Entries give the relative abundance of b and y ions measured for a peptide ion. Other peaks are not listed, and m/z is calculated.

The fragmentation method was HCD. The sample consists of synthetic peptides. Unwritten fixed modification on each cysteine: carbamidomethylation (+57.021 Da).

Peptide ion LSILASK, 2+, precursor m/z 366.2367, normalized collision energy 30
(147.113, 190) (y1); (201.123, 380) (b2); (234.145, 519) (y2);
(266.179, 10) (y5++); (305.182, 539) (y3); (314.207, 250) (b3);
(418.266, 579) (y4); (531.350, 490) (y5); (618.382, 999) (y6)

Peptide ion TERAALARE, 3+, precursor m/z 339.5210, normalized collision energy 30
(148.060, 40) (y1); (194.103, 40) (b3++); (304.162, 70) (y2);
(375.199, 749) (y3); (387.199, 130) (b3); (393.733, 789) (y7++);
(458.254, 999) (y8++); (488.283, 420) (y4); (529.273, 220) (b5);
(559.320, 110) (y5); (630.357, 130) (y6)

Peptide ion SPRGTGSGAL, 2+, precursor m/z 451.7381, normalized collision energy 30
(132.102, 589) (y1); (185.092, 10) (b2); (203.139, 220) (y2);
(260.160, 30) (y3); (341.193, 30) (b3); (350.672, 100) (b8++);
(386.191, 90) (b9++); (404.214, 20) (y5); (499.262, 40) (b5);
(556.284, 80) (b6); (643.316, 180) (b7); (700.337, 999) (b8);
(718.384, 20) (y8); (771.374, 979) (b9)

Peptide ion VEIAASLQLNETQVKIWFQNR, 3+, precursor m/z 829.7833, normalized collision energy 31
(175.119, 389) (y1); (229.118, 999) (b2); (289.162, 55) (y2);
(342.202, 278) (b3); (413.239, 111) (b4); (417.220, 111) (y3);
(432.230, 55) (y6++); (496.277, 55) (y7++); (564.289, 222) (y4);
(750.368, 500) (y5); (781.907, 166) (y12++); (838.449, 222) (y13++);
(863.452, 333) (y6); (902.479, 222) (y14++); (959.021, 222) (y15++);
(991.547, 389) (y7); (1002.537, 222) (y16++); (1038.055, 333) (y17++);
(1073.574, 333) (y18++); (1269.668, 55) (b12)

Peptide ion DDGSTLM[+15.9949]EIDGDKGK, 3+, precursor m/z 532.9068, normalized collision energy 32
(147.113, 500) (y1); (204.134, 414) (y2); (231.061, 999) (b2);
(288.083, 305) (b3); (332.229, 353) (y3); (504.278, 731) (y5);
(504.737, 597) (y9++); (561.279, 402) (y10++); (611.803, 378) (y11++);
(619.305, 962) (y6); (655.319, 146) (y12++); (683.830, 585) (y13++);
(732.389, 560) (y7); (861.431, 548) (y8); (1008.467, 585) (y9)

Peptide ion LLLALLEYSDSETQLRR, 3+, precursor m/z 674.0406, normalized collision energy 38
(175.119, 420) (y1); (227.175, 999) (b2); (337.209, 60) (y5++);
(340.259, 190) (b3); (411.297, 180) (b4); (445.246, 799) (y7++);
(502.760, 20) (y8++); (524.381, 20) (b5); (546.276, 80) (y9++);
(572.363, 20) (y4); (627.807, 380) (y10++); (673.410, 130) (y5);
(692.329, 330) (y11++); (748.871, 480) (y12++); (805.413, 380) (y13++);
(840.931, 509) (y14++); (889.485, 180) (y7); (897.473, 539) (y15++);
(954.015, 90) (y16++); (1091.544, 60) (y9); (1254.607, 40) (y10)

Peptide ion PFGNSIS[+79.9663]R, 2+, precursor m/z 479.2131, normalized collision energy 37
(175.119, 739) (y1); (245.128, 999) (b2); (302.150, 450) (b3);
(416.193, 100) (b4); (503.225, 60) (b5); (713.298, 80) (y6);
(860.366, 60) (y7)

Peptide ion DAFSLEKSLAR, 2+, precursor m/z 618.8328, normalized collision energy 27
(175.119, 133) (y1); (187.071, 200) (b2); (334.140, 266) (b3);
(408.751, 133) (y7++); (421.172, 200) (b4); (446.272, 400) (y4);
(452.267, 599) (y8++); (525.801, 999) (y9++); (561.319, 466) (y10++);
(574.367, 533) (y5); (663.298, 67) (b6); (703.410, 866) (y6);
(816.494, 533) (y7); (903.526, 999) (y8); (1050.594, 200) (y9)

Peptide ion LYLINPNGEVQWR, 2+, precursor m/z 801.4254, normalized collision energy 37
(175.119, 150) (y1); (277.155, 999) (b2); (361.198, 80) (y2);
(390.239, 280) (b3); (489.257, 80) (y3); (493.246, 50) (y8++);
(588.325, 140) (y4); (717.368, 30) (y5); (774.389, 170) (y6);
(888.432, 80) (y7); (985.485, 789) (y8); (1099.528, 400) (y9);
(1212.612, 140) (y10); (1325.696, 50) (y11)

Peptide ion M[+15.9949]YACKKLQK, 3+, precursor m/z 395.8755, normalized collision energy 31
(147.113, 999) (y1); (258.679, 70) (y4++); (275.171, 310) (y2);
(322.726, 70) (y5++); (388.255, 659) (y3); (402.742, 370) (y6++);
(438.260, 829) (y7++); (516.350, 629) (y4); (519.792, 290) (y8++);
(644.445, 509) (y5); (804.476, 350) (y6); (875.513, 200) (y7)

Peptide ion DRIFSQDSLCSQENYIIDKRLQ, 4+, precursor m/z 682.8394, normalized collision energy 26
(147.076, 901) (y1); (260.160, 73) (y2); (272.135, 49) (b2);
(385.219, 49) (b3); (416.262, 24) (y3); (431.706, 97) (b7++);
(475.222, 122) (b8++); (502.935, 24) (y12+++); (532.288, 219) (b4);
(544.357, 97) (y4); (556.279, 244) (y13+++); (581.833, 24) (y9++);
(593.973, 49) (y14+++); (619.320, 122) (b5); (646.354, 122) (y10++);
(655.296, 195) (b11++); (659.383, 73) (y5); (710.383, 97) (y11++);
(747.378, 122) (b6); (753.899, 609) (y12++); (833.914, 999) (y13++);
(862.405, 146) (b7); (890.457, 171) (y14++); (933.973, 122) (y15++);
(949.437, 244) (b8); (991.486, 97) (y16++); (1062.521, 97) (b9)

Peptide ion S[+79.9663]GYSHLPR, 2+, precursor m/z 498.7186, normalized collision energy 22
(175.119, 250) (y1); (261.661, 80) (y4++); (272.172, 999) (y2);
(305.177, 340) (y5++); (385.256, 539) (y3); (386.709, 360) (y6++);
(388.090, 250) (b3); (415.219, 689) (y7++); (522.315, 380) (y4);
(609.347, 919) (y5); (612.181, 190) (b5); (725.265, 370) (b6)

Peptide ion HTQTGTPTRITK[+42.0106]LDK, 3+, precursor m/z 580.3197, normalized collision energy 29
(147.113, 270) (y1); (239.114, 500) (b2); (262.140, 250) (y2);
(323.692, 10) (y5++); (367.172, 30) (b3); (375.224, 80) (y3);
(490.749, 10) (b9++); (525.242, 20) (b5); (545.329, 40) (y4);
(557.335, 80) (y9++); (597.815, 70) (b11++); (607.859, 20) (y10++);
(626.289, 60) (b6); (636.370, 90) (y11++); (646.377, 50) (y5);
(682.868, 170) (b12++); (686.893, 280) (y12++); (723.342, 30) (b7);
(739.410, 110) (b13++); (750.923, 689) (y13++); (759.461, 30) (y6);
(796.923, 250) (b14++); (801.446, 999) (y14++); (1113.663, 70) (y9);
(1271.732, 30) (y11); (1372.779, 20) (y12)